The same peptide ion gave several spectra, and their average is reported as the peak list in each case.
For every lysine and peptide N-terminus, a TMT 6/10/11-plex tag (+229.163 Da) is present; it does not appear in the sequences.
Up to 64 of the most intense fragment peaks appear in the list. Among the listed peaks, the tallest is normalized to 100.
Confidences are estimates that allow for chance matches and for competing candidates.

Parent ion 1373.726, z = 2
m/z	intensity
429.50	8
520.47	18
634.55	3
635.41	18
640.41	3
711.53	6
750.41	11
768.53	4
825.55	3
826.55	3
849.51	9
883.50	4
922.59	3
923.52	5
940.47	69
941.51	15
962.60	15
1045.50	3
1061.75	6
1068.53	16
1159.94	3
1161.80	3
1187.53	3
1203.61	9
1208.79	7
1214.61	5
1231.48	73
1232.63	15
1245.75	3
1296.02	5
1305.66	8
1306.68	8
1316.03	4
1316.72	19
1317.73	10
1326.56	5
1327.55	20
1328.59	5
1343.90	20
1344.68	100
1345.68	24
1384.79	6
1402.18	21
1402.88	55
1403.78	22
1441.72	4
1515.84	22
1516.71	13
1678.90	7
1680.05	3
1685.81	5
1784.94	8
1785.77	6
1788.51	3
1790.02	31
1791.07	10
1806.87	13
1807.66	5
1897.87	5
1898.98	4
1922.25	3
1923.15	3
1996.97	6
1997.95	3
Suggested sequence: AQPNANDQYLPPFVIVDDSGK
Assignment confidence: confident
Modified residues: only the fixed ones | Theoretical neutral mass: 2745.4379 Da
What each peak is: 1344.68 is b10+; 1231.48 is b9+; 940.47 is b7+; 1402.88 is y11+; 1790.02 is y14-NH3+; 1345.68 is b10+ 13C; 1515.84 is y12+; 1403.78 is y11+ 13C; 1327.55 is b10-NH3+; 1316.72 is a10+; 520.47 is y3+; 635.41 is y4+; 1068.53 is b8+; 941.51 is b7+ 13C; 1232.63 is b9+ 13C; 962.60 is y7+; 1806.87 is y14+; 1516.71 is y12+ 13C; 750.41 is y5+; 1791.07 is y14-NH3+ 13C; 1203.61 is a9+; 849.51 is y6+; 1305.66 is y10+; 1784.94 is b14+; 1208.79 is y9+; 1678.90 is y13+; 711.53 is b5+; 1785.77 is b14+ 13C; 1996.97 is b16+; 1384.79 is y11-H2O+; 1061.75 is y8+; 923.52 is b7-NH3+; 1328.59 is b10-NH3+ 13C; 1326.56 is b10-H2O+; 1214.61 is b9-NH3+; 1897.87 is b15+; 1685.81 is b13+; 1898.98 is b15+ 13C; 1441.72 is b11+; 640.41 is b4+; 825.55 is b6+; 922.59 is b7-H2O+; 1680.05 is y13+ 13C; 1997.95 is b16+ 13C

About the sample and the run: In terms of species, the sample is from Zea mays. The fragments were produced by CID. MS2 resolution: low (0.5 m/z tolerance).